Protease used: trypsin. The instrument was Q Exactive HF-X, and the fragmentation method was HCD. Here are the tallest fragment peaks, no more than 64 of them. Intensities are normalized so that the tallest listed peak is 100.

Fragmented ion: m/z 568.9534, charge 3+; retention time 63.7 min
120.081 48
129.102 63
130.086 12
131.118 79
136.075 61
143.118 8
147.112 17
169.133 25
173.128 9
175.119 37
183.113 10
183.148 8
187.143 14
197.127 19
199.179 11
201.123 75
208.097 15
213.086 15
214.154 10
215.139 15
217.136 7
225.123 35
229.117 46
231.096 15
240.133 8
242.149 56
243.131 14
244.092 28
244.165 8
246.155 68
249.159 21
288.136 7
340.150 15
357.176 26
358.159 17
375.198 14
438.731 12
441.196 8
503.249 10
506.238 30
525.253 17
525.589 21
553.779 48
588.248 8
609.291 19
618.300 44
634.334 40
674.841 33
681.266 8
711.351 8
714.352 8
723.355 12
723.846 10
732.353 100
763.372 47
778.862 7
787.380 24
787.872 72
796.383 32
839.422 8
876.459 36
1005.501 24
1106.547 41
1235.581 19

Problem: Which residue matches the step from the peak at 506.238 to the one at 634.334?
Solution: Gap: 128.096 | Match: lysine (K) | Residue mass: 128.095

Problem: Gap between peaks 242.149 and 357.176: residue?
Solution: Delta = 115.027; match: aspartate (D) (residue mass 115.027).

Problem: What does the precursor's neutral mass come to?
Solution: Applying (m/z − 1.00728) × 3 yields 1703.838 Da.

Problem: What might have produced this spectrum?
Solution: IQDLETELEKMEAR
Est. probability: 99%
Next best: n/a

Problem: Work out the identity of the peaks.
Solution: 175.119: y1, 201.123: DL-CO internal, 213.086: ET-H2O internal, 214.154: a2, 225.123: b2-NH3, 229.117: DL internal, 231.096: ET internal, 242.149: b2, 244.092: QD internal, 246.155: y2, 340.150: b3-NH3, 357.176: b3, 358.159: DLE internal, 375.198: y3, 438.731: y7 2+, 503.249: y8 2+, 506.238: y4, 553.779: y9 2+, 609.291: y10-H2O 2+, 618.300: y10 2+, 634.334: y5, 674.841: y11 2+, 723.355: y12-H2O 2+, 723.846: y12-NH3 2+, 732.353: y12 2+, 763.372: y6, 787.380: y13-H2O 2+, 787.872: y13-NH3 2+, 796.383: y13 2+, 876.459: y7, 1005.501: y8, 1106.547: y9, 1235.581: y10

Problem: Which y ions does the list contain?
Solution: y1, y2, y3, y4, y5, y6, y7, y8, y9, y10, y11, y12 and y13.

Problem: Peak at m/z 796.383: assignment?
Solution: The identity of the m/z 796.383 peak is y13 2+: the last 13 residues (QDLETELEKMEAR), charge 2+.

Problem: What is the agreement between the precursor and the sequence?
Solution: The theoretical m/z is 568.9539, which gives an error of -1.0 ppm.

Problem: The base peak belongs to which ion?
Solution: m/z 732.353 is labelled y12 2+, which refers to the last 12 residues (DLETELEKMEAR), charge 2+.